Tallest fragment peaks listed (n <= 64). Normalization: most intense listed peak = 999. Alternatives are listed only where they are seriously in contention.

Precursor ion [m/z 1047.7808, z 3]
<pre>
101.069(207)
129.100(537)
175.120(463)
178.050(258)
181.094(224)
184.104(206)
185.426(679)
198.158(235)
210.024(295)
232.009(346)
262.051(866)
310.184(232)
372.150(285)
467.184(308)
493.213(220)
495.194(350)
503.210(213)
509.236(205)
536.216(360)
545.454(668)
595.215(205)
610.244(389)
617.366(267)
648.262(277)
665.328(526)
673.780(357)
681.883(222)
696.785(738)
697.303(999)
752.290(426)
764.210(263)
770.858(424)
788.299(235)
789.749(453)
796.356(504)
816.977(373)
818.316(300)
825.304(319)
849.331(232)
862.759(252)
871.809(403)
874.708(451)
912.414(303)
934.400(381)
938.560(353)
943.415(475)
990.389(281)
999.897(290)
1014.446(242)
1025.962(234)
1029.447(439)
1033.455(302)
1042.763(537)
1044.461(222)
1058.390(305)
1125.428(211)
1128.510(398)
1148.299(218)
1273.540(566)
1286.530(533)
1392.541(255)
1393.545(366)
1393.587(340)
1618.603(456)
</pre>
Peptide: NPDSLSSQEAVSYQDQPK(+43.01)DGQQC(+57.02)SNC(+57.02)R
Estimated confidence: 0.40
Also possible: another sequence or form (0.60)
Labelled peaks:
* 101.069 = Imm-Q
* 175.120 = y1
* 184.104 = a2
* 509.236 = b5-H2O
* 536.216 = y4
* 648.262 = y10++
* 696.785 = y11++
* 752.290 = y12-NH3++
* 818.316 = y13++
* 1029.447 = b10
* 1128.510 = b11
* 1392.541 = y11
* 1393.545 = y11 isotope
* 1618.603 = y13-NH3

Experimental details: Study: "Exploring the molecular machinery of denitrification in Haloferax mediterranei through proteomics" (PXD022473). The biological source of the sample is Haloferax mediterranei ATCC 33500. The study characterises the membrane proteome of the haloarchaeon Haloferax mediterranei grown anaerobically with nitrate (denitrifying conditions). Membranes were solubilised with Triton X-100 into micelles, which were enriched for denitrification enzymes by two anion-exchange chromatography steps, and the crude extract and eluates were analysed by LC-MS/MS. Sample conditions: strain: R-4 (ATCC 33500); material: membrane fraction (detergent micelles); genotype: wild type; treatment: anaerobic with 50 mM nitrate (denitrifying); time: 6 days anaerobic incubation; medium: 20% salt water with 0.5% yeast extract; extract: Triton X-100 solubilised membrane proteins; method: reversed-phase peptide LC, positive ESI QTOF, Auto MS/MS. Proteins were digested with trypsin. Acquired with CID fragmentation.